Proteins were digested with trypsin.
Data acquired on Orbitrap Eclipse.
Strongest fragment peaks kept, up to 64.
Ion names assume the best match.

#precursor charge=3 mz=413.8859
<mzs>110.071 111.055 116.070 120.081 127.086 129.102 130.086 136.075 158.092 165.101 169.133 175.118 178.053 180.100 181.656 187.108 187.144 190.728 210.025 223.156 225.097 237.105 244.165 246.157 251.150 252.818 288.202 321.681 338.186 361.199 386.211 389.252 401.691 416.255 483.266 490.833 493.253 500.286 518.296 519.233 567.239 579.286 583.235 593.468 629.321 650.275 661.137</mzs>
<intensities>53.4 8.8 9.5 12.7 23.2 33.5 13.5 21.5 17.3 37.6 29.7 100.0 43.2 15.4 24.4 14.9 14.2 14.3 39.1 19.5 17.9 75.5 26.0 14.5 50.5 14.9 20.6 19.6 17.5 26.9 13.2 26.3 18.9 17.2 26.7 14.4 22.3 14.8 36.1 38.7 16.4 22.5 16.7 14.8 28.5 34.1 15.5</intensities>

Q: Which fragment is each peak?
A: 175.12 (y1+), 288.20 (y2+), 389.25 (y3+), 518.30 (y4+), 251.15 (b2+), 493.25 (b4+), 158.09 (y1-NH3+), 500.29 (y4-H2O+), 629.32 (y5-NH3+), 361.20 (b3-H2O+), 223.16 (a2+), 110.07 (H immonium)

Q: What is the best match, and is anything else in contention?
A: HLQNTQETLR [confident, 99%]

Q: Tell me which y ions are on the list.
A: y1, y2, y3 and y4.

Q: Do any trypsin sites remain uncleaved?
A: Zero.

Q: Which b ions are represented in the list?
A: b2 and b4.

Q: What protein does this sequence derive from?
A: Conserved protein (Rv2405, P71738), residues 19 to 28.